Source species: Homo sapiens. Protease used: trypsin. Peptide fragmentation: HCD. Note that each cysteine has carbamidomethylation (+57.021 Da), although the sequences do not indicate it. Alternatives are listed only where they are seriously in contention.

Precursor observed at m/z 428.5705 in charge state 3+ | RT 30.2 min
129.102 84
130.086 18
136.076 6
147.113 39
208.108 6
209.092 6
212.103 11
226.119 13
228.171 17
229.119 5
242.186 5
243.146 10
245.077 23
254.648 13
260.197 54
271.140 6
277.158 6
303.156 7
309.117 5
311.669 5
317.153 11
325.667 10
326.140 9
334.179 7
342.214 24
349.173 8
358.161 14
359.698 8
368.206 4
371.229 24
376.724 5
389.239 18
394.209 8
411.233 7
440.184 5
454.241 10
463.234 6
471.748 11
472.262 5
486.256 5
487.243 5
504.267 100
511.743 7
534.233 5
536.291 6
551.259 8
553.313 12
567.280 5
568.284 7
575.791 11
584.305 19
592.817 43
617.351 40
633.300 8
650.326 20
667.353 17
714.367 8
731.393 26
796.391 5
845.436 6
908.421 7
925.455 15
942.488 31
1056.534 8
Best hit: VKNPNNLDEIK
ID confidence: 99%
Formula: C55H94N16O19
Precursor error: +1.2 ppm
Share of listed intensity explained: 79%
Backbone bonds with an ion: 10 of 10
Source protein: Centrosome-associated protein 350 (CEP350, Q5VT06)
Residues: 3012-3022
Taxon: Homo sapiens
Assigned peaks: 129.102 = y1-H2O+ | 130.086 = y1-NH3+ | 147.113 = y1+ | 212.103 = int(NP) | 228.171 = b2+ | 229.119 = int(LD) | 242.186 = y2-H2O+ | 243.146 = int(KN) | 245.077 = int(DE) | 260.197 = y2+ | 277.158 = b5++ | 325.667 = b6-NH3++ | 334.179 = b6++ | 342.214 = b3+ | 358.161 = int(LDE) | 371.229 = y3-H2O+ | 389.239 = y3+ | 454.241 = int(KNPN) | 463.234 = y8-NH3++ | 471.748 = y8++ | 486.256 = y4-H2O+ | 487.243 = y4-NH3+ | 504.267 = y4+ | 553.313 = b5+ | 584.305 = y10-NH3++ | 592.817 = y10++ | 617.351 = y5+ | 650.326 = b6-NH3+ | 667.353 = b6+ | 714.367 = y6-NH3+ | 731.393 = y6+ | 845.436 = y7+ | 925.455 = y8-NH3+ | 942.488 = y8+ | 1056.534 = y9+